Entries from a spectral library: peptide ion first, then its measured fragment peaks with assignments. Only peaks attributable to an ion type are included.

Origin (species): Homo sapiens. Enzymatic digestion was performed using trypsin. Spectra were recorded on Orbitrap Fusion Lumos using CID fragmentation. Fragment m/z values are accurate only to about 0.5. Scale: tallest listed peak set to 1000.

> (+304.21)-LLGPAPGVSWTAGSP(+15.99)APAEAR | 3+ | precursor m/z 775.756
1. 246.2 53 <y2>
2. 375.1 40 <y3>
3. 418.3 46 <b1>
4. 505.6 149 <b8 2+>
5. 531.3 95 <b2>
6. 532.4 41 <b2 iso1>
7. 543.3 270 <y5>
8. 544.3 88 <y5 iso1>
9. 606.4 59 <y12-H2O 2+>
10. 614.3 50 <y6>
11. 615.5 63 <y12 2+>
12. 632.8 127 <b10-H2O 2+>
13. 692.3 62 <b11 2+>
14. 710.3 39 <y7-NH3>
15. 719.1 1000 <b12-H2O 2+>
16. 727.4 782 <y7>
17. 728.3 385 <y7 iso1>
18. 756.5 759 <b5 or b13 2+>
19. 791.1 99 <b14-H2O 2+>
20. 800.1 928 <b14 2+>
21. 814.3 177 <y8>
22. 853.4 81 <y9-H2O or b6>
23. 871.4 410 <y9>
24. 872.5 150 <y9 iso1>
25. 892.3 153 <b16 2+>
26. 924.5 96 <y10-H2O>
27. 942.5 110 <y10>
28. 943.5 51 <y10 iso1>
29. 1009.6 101 <b8>
30. 1010.5 45 <b8 iso1>
31. 1025.4 49 <y11-H2O>
32. 1026.4 39 <y11-H2O iso1>
33. 1040.5 39 <b19 2+>
34. 1043.5 69 <y11>
35. 1096.6 69 <b9>
36. 1282.7 53 <b10>
37. 1283.7 39 <b10 iso1>
38. 1598.8 50 <b14>
Confidence: highly likely

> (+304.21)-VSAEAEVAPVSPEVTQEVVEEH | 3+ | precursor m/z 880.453
1. 414.2 95 <y3>
2. 446.4 156 <b6 2+>
3. 495.9 288 <b7 2+>
4. 513.2 77 <y4>
5. 531.5 396 <b8 2+>
6. 562.3 22 <b3>
7. 612.2 26 <y5>
8. 629.5 113 <b10 2+>
9. 648.5 76 <y11 2+>
10. 673.0 138 <b11 2+>
11. 683.0 24 <y12-H2O 2+>
12. 691.5 128 <b4 or y12 2+>
13. 762.4 64 <b5>
14. 790.2 1000 <y14 2+>
15. 825.7 228 <y15 2+>
16. 891.5 157 <b6>
17. 892.4 57 <b6 iso1>
18. 970.5 79 <y8>
19. 971.4 45 <y8 iso1>
20. 990.5 205 <b7>
21. 991.5 96 <b7 iso1>
22. 1061.6 841 <b8>
23. 1062.6 526 <b8 iso1>
24. 1114.1 225 <b19 2+>
25. 1257.7 130 <b10>
26. 1258.7 104 <b10 iso1>
27. 1295.6 274 <y11>
28. 1296.6 237 <y11 iso1>
29. 1344.7 55 <b11>
30. 1345.7 41 <b11 iso1>
31. 1382.7 118 <y12>
32. 1383.6 109 <y12 iso1>
33. 1578.7 193 <y14>
34. 1649.8 23 <y15>
Confidence: almost certain

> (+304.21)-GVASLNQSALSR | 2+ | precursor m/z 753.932
1. 362.2 275 <b1>
2. 433.3 225 <a2>
3. 461.3 390 <b2>
4. 532.4 266 <b3>
5. 573.4 581 <y11 2+>
6. 619.3 153 <b4>
7. 732.4 208 <b5>
8. 745.0 1000 <prec-H2O 2+>
9. 775.4 230 <y7>
10. 888.5 123 <y8>
11. 974.6 131 <b7>
12. 975.5 295 <y9>
13. 1046.5 506 <y10>
14. 1047.5 193 <y10 iso1>
15. 1132.6 194 <b9>
16. 1145.7 315 <y11>
17. 1245.6 174 <b10>
18. 1332.7 165 <b11>
Confidence: almost certain